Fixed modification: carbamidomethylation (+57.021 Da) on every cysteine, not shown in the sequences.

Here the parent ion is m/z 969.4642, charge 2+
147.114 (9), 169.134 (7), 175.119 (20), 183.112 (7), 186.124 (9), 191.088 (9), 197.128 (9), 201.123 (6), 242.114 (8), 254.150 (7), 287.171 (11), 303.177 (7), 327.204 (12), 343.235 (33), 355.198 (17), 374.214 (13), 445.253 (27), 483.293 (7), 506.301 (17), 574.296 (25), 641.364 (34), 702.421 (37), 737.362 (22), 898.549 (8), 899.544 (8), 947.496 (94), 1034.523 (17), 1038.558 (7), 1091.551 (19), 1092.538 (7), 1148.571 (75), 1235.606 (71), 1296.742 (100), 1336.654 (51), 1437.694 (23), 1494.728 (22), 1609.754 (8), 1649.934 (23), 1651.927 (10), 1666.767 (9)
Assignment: LSAGN[Deamidated]GTTSGGSPLYEAAQR 99%
Chemical formula: C80H128N24O32
Theoretical neutral mass: 1936.9126 Da
Mass error: +0.6 ppm
Explained intensity: 60%
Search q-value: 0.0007
Organism: Streptomyces rimosus
Measured neutral mass: 1936.914 Da
Residues the ladder does not order: L1-S2, P13-L14
Ions assigned:
147.114 9 unassigned
169.134 7 unassigned
175.119 20 y1
183.112 7 b2-H2O
186.124 9 unassigned
191.088 9 unassigned
197.128 9 unassigned
201.123 6 b2
242.114 8 int. GSP
254.150 7 b3-H2O
287.171 11 unassigned
303.177 7 y2
327.204 12 unassigned
343.235 33 unassigned
355.198 17 int. GSPL
374.214 13 y3
445.253 27 y4
483.293 7 unassigned
506.301 17 unassigned
574.296 25 y5
641.364 34 unassigned
702.421 37 unassigned
737.362 22 y6
898.549 8 unassigned
899.544 8 unassigned
947.496 94 y8
1034.523 17 y9
1038.558 7 unassigned
1091.551 19 y10
1092.538 7 unassigned
1148.571 75 y11
1235.606 71 y12
1296.742 100 unassigned
1336.654 51 y13
1437.694 23 y14
1494.728 22 y15
1609.754 8 y16
1649.934 23 unassigned
1651.927 10 unassigned
1666.767 9 y17

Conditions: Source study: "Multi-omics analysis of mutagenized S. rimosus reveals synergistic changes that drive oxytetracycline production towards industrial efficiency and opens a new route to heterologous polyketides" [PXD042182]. organism=Streptomyces rimosus subsp. rimosus. Experimental condition: material: cells. Proteins were subjected to digestion with trypsin. Note that the instrument was Q Exactive HF. Processing: isotope clusters collapsed and converted to charge 1; other peaks left as measured.